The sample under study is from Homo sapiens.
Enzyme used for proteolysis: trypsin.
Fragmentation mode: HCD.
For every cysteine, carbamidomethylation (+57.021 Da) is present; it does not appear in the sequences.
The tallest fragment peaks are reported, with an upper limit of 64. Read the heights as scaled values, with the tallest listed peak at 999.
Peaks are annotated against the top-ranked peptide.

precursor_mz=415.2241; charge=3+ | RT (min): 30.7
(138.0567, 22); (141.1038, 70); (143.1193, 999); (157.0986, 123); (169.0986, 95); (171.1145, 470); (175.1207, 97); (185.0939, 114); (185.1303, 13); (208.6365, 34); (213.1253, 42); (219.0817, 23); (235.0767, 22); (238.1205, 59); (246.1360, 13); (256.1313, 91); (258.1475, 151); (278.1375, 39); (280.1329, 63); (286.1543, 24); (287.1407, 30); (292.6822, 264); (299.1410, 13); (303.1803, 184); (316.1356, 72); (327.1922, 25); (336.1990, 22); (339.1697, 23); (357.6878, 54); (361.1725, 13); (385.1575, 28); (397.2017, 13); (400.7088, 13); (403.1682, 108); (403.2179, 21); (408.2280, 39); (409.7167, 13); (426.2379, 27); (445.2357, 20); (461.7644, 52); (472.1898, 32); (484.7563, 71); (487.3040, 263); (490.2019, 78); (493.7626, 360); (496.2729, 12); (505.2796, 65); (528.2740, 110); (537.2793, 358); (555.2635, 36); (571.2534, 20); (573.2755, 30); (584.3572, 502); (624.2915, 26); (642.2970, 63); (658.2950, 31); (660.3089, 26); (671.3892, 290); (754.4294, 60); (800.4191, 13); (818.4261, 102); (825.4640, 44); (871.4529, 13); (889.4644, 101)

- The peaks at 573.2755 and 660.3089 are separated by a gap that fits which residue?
  Observed 87.0334, residue mass 87.0320, matched to serine (S).

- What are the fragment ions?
  m/z 141.1038: internal-PA-CO
m/z 143.1193: a2
m/z 157.0986: internal-SP-CO
m/z 169.0986: internal-PA
m/z 171.1145: b2
m/z 175.1207: y1
m/z 185.0939: internal-SP
m/z 185.1303: internal-AL
m/z 208.6365: y3^2
m/z 219.0817: internal-AM[Oxidation]
m/z 235.0767: internal-M[Oxidation]S
m/z 238.1205: internal-SPA-H2O
m/z 256.1313: internal-SPA
m/z 258.1475: b3
m/z 286.1543: y2-NH3
m/z 292.6822: y5^2
m/z 303.1803: y2
m/z 316.1356: internal-PAM[Oxidation]
m/z 327.1922: y6-H2O^2
m/z 336.1990: y6^2
m/z 400.7088: y7-H2O^2
m/z 403.1682: internal-SPAM[Oxidation]
m/z 408.2280: b5-H2O
m/z 409.7167: y7^2
m/z 426.2379: b5
m/z 445.2357: y8^2
m/z 461.7644: y9-CH4SO^2
m/z 484.7563: y9-H2O^2
m/z 487.3040: y4
m/z 493.7626: y9^2
m/z 505.2796: y10-CH4SO^2
m/z 528.2740: y10-H2O^2
m/z 537.2793: y10^2
m/z 555.2635: b6-H2O
m/z 573.2755: b6
m/z 584.3572: y5
m/z 642.2970: b7-H2O
m/z 660.3089: b7
m/z 671.3892: y6
m/z 754.4294: y7-CH4SO
m/z 800.4191: y7-H2O
m/z 818.4261: y7
m/z 825.4640: y8-CH4SO
m/z 871.4529: y8-H2O
m/z 889.4644: y8

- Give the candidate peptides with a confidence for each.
  GLSPAM[Oxidation]SPALQR, probability 99%

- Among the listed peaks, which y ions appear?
  y1, y2, y3, y4, y5, y6, y7, y8, y9 and y10.

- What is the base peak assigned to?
  The identity of the m/z 143.1193 peak is a2: the first 2 residues (GL), charge 1+, minus CO.

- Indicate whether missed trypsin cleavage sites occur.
  No missed sites.

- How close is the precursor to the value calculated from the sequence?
  That is an error of +9.2 ppm, since the calculated m/z is 415.2203.